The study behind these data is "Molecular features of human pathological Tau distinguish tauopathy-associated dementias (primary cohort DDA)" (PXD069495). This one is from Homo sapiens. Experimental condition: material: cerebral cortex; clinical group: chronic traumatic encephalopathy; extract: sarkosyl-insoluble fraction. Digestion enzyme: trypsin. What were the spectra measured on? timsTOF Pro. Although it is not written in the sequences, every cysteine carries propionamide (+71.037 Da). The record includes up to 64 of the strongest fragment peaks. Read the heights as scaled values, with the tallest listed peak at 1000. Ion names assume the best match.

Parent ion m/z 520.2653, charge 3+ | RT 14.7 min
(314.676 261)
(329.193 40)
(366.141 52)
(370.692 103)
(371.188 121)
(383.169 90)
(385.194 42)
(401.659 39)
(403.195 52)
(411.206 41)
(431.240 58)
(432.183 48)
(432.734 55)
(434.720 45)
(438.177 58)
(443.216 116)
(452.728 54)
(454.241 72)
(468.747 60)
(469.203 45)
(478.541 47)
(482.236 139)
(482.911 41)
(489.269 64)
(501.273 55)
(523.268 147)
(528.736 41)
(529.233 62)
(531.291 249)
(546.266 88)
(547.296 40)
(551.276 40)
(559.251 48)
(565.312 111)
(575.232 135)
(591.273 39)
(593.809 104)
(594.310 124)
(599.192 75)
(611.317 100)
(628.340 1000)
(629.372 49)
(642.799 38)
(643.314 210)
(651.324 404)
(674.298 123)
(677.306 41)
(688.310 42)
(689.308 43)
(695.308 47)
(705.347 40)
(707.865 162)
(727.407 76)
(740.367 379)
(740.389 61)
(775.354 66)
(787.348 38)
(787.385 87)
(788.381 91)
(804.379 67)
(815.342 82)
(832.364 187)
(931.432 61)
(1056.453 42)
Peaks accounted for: 531.29 is y6, 628.34 is y7, 314.68 is y7²⁺, 727.41 is y8, 432.73 is y9²⁺, 501.27 is y10²⁺, 593.81 is y12²⁺, 651.32 is y13²⁺, 707.87 is y14²⁺, 695.31 is b7, 832.36 is b8, 931.43 is b9, 611.32 is y7-NH3, 642.80 is y13-NH3²⁺, 469.20 is b5-H2O, 677.31 is b7-H2O, 815.34 is b8-NH3, 591.27 is b13-H2O²⁺, 804.38 is a8, 383.17 is internal PGGGN, 438.18 is internal DNAH, 482.24 is internal PGGGNV, 594.31 is y12²⁺ iso1
Peptide matches:
1) GSLDNAHHVPGGGNVK (secure, 99%)
Modified residues: none
Elemental formula: C65H103N23O22
Explained intensity: 53%
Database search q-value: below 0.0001
Specificity: one end was not made by the enzyme
Order not shown by the fragments: G1-S2, N5-A6, G11-K16